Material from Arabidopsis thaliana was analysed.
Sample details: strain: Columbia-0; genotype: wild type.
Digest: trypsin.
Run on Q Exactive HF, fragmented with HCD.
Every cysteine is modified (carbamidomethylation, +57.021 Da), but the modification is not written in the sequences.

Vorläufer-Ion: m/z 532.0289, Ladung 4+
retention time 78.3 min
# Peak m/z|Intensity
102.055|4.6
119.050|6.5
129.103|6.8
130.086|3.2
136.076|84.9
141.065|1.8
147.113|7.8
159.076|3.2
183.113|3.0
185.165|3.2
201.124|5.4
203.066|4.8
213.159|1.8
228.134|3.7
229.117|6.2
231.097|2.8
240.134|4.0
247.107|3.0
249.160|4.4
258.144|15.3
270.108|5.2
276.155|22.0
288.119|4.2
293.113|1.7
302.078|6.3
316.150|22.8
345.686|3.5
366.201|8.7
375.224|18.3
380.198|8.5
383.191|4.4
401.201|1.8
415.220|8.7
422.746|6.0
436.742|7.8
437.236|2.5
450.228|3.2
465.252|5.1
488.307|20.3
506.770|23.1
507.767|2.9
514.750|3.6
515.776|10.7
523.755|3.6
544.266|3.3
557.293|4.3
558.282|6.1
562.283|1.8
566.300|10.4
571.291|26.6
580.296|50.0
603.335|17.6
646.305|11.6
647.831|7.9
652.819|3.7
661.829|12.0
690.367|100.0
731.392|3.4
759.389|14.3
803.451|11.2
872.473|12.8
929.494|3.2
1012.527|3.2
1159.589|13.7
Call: LNSHGHIIGTEYISDLVEK
Probability correct: 99%
Formula: C94H149N25O31
Monoisotopic mass: 2124.0851 Da
Error: +0.6 ppm
Share of listed intensity explained: 87%
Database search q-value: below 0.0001
Neutral mass: 2124.086 Da
Residues whose order the peaks leave open: L1-N2, S3-H6
Peak assignments: 147.113 (y1) | 276.155 (y2) | 375.224 (y3) | 488.307 (y4) | 603.335 (y5) | 690.367 (y6) | 345.686 (y6++) | 803.451 (y7) | 228.134 (b2) | 646.305 (b6) | 759.389 (b7) | 380.198 (b7++) | 872.473 (b8) | 436.742 (b8++) | 929.494 (b9) | 465.252 (b9++) | 515.776 (b10++) | 1159.589 (b11) | 580.296 (b11++) | 661.829 (b12++) | 129.103 (y1-H2O) | 130.086 (y1-NH3) | 258.144 (y2-H2O) | 731.392 (y13-H2O++) | 1012.527 (b10-H2O) | 506.770 (b10-H2O++) | 571.291 (b11-H2O++) | 652.819 (b12-H2O++) | 141.065 (GT-H2O internal) | 159.076 (GT internal) | 183.113 (IS-H2O internal) | 185.165 (LV-CO internal) | 201.124 (IS internal) | 203.066 (SD internal) | 213.159 (LV internal) | 229.117 (DL internal) | 231.097 (TE internal) | 270.108 (GTE-H2O internal) | 288.119 (GTE internal) | 293.113 (EY internal) | 316.150 (ISD internal) | 401.201 (IGTE internal) | 415.220 (SDLV internal) | 102.055 (imm. E) | 136.076 (imm. Y)